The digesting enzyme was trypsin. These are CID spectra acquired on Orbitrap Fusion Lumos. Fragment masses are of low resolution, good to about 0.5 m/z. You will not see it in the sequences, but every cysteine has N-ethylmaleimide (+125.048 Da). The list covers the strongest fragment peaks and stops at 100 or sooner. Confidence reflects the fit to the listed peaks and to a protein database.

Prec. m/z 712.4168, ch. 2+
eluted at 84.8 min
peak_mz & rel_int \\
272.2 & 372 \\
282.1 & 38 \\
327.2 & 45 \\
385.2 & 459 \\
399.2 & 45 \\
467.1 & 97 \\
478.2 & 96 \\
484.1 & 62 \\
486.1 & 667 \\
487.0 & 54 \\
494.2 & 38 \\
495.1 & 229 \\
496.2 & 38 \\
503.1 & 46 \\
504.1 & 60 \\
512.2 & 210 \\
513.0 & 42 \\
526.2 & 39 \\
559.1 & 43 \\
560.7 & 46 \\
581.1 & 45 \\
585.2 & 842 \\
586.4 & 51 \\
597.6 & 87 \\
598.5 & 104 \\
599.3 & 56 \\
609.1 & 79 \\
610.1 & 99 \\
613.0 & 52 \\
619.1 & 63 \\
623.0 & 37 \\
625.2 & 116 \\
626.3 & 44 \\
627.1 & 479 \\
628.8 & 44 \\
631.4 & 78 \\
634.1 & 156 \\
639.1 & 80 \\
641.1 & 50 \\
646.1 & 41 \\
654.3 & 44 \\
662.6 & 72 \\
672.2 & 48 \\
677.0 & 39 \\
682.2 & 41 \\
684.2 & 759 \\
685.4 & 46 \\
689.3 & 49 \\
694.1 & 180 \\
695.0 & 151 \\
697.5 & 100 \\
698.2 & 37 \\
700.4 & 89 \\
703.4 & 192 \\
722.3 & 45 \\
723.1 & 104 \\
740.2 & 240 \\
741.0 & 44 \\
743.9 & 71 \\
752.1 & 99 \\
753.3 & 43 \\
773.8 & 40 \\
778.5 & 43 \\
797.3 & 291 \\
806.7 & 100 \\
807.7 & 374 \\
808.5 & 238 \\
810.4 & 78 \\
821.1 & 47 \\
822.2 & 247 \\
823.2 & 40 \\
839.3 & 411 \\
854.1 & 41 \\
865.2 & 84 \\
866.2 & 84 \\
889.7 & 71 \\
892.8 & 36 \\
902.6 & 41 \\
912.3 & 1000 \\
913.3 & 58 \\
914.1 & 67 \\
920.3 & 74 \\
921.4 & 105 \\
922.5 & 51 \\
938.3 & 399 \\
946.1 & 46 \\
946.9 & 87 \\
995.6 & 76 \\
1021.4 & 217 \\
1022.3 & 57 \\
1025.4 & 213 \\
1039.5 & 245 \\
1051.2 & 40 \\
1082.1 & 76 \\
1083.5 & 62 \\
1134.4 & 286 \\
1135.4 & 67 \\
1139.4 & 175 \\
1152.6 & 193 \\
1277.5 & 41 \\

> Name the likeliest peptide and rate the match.
VGQNLDIVVTLPR
Match confidence: 99%

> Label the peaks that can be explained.
272.2 = y2, 385.2 = y3, 486.1 = y4, 585.2 = y5, 684.2 = y6, 797.3 = y7, 912.3 = y8, 1025.4 = y9, 1139.4 = y10, 634.1 = y11(2+), 512.2 = b5, 627.1 = b6, 740.2 = b7, 839.3 = b8, 938.3 = b9, 1039.5 = b10, 1152.6 = b11, 494.2 = b5-H2O, 495.1 = b5-NH3, 609.1 = b6-H2O, 610.1 = b6-NH3, 722.3 = b7-H2O, 723.1 = b7-NH3, 822.2 = b8-NH3, 920.3 = b9-H2O, 921.4 = b9-NH3, 1021.4 = b10-H2O, 1134.4 = b11-H2O, 484.1 = a5, 703.4 = parent-H2O(2+), 487.0 = y4 M+1, 496.2 = b5-NH3 M+1, 823.2 = b8-NH3 M+1, 913.3 = y8 M+1, 922.5 = b9-NH3 M+1

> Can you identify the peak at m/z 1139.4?
What appears at m/z 1139.4 is y10, namely the last 10 residues (NLDIVVTLPR), charge 1+.

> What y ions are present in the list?
y2, y3, y4, y5, y6, y7, y8, y9, y10 and y11.